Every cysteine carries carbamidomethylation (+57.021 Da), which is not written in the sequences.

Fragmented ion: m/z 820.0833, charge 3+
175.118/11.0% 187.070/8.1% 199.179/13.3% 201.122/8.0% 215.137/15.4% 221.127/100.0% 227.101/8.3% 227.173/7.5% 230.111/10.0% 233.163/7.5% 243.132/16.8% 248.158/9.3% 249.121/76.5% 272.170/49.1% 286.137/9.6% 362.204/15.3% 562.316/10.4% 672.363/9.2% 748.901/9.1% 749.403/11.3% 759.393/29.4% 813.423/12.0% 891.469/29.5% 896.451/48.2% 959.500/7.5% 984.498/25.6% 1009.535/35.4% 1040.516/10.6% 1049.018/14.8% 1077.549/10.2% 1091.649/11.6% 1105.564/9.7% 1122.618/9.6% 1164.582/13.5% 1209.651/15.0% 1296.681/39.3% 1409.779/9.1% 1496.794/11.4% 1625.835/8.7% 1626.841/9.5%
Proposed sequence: TFLEGEGVESISSIIHSSLAEPR
ID confidence: 99%
Molecular formula: C107H172N28O38; Precursor error: -4.3 ppm; Matched intensity: 87%; Protein match: Fatty acid synthase (FASN, A0A671VFH0); Species: Sparus aurata; Residues the ladder does not order: T1-F2, G5-E6, G7-V8, S10-I11, S18-E21
Fragment ions: y1 175.118 | int(EG) 187.070 | int(II-CO) 199.179 | int(SI) 201.122 | int(LE-CO) 215.137 | a2 221.127 | int(EP) 227.101 | int(II) 227.173 | int(LE) 243.132 | b2 249.121 | y2 272.170 | int(EGV) 286.137 | b3 362.204 | y6 672.363 | y14^2 748.901 | y14^2 isotope 749.403 | y7 759.393 | y15^2 813.423 | y17^2 891.469 | y8 896.451 | y19^2 984.498 | y9 1009.535 | y20^2 1049.018 | y21^2 1105.564 | y10 1122.618 | y11 1209.651 | y12 1296.681 | y14 1496.794 | y15 1625.835 | y15 isotope 1626.841

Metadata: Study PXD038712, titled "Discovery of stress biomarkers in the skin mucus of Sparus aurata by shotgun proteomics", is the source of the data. The sample was taken from Sparus aurata. Experimental condition: material: skin mucus; treatment: repeated net-handling. The digesting enzyme was trypsin. Tandem mass spectra were obtained on Q Exactive.